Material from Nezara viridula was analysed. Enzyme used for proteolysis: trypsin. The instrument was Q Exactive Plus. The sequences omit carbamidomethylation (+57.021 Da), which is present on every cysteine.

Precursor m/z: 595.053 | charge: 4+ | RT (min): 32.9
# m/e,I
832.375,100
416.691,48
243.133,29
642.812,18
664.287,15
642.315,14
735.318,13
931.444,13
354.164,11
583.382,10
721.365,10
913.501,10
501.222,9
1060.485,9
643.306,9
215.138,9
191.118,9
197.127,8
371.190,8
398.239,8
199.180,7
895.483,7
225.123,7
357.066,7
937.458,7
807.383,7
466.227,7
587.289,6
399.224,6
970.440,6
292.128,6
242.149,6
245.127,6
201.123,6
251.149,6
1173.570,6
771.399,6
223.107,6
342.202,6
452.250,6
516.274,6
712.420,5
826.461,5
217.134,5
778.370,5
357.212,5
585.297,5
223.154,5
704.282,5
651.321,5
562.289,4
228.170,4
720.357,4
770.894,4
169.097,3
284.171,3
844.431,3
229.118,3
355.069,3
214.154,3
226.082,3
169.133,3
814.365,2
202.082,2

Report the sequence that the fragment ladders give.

The precursor sits at m/z 595.053 with charge 4+, so the neutral mass is 2376.183 Da.

y series, reading in from the C-terminus, initial value water plus a proton (19.018):
y2 284.171: +265.153 = possibly H + K
y4 501.222: +217.051 = possibly C(+57.02) + G
y5 664.287: +163.065 = Y
y6 735.318: +71.031 = A
y7 832.375: +97.057 = P
y8 931.444: +99.069 = V
y9 1060.485: +129.041 = E
y10 1173.570: +113.085 = L/I
Beyond the last y ion, up to the whole peptide (MH+): 1203.62 = an open gap

Stepping through the b ions from the N-terminus, beginning from a proton (1.007):
b2 228.170: +227.163 = possibly K + V
b3 357.212: +129.042 = E
b5 583.382: +226.170 = tentatively L/I + L/I
b6 712.420: +129.038 = E
b7 826.461: +114.041 = N
b8 913.501: +87.040 = S

From b 913.501, y 1173.570 and the neutral mass: 291.13 = possibly Q + Y

Sequence with mass gaps: {227.163}E{226.170}ENS{291.13}LEVPAY{217.051}{265.153}. L = Leu or Ile.

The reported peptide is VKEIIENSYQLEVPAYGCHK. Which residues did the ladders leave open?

227.163: VK, 227.163 by calculation
226.170: II, 226.168 by calculation
291.13: YQ, 291.122 by calculation
217.051: GC(cam), 217.052 by calculation
265.153: HK, 265.154 by calculation
Whole peptide: calculated 2376.178 Da, measured 2376.183.

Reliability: 99%
Assigned peaks: 284.171 (y2) | 501.222 (y4) | 664.287 (y5) | 735.318 (y6) | 832.375 (y7) | 416.691 (y7 2+) | 931.444 (y8) | 466.227 (y8 2+) | 1060.485 (y9) | 354.164 (y9 3+) | 1173.570 (y10) | 587.289 (y10 2+) | 651.321 (y11 2+) | 228.170 (b2) | 357.212 (b3) | 583.382 (b5) | 712.420 (b6) | 826.461 (b7) | 913.501 (b8) | 642.315 (y11-H2O 2+) | 642.812 (y11-NH3 2+) | 895.483 (b8-H2O) | 169.097 (PA internal) | 169.133 (VP-CO internal) | 197.127 (VP internal) | 201.123 (EV-CO internal) | 202.082 (NS internal) | 214.154 (QL-CO internal) | 215.138 (EI-CO internal) | 225.123 (EI-H2O internal) | 229.118 (EV internal) | 242.149 (QL internal) | 243.133 (EI internal) | 292.128 (YQ internal) | 342.202 (LEV internal) | 371.190 (QLE internal)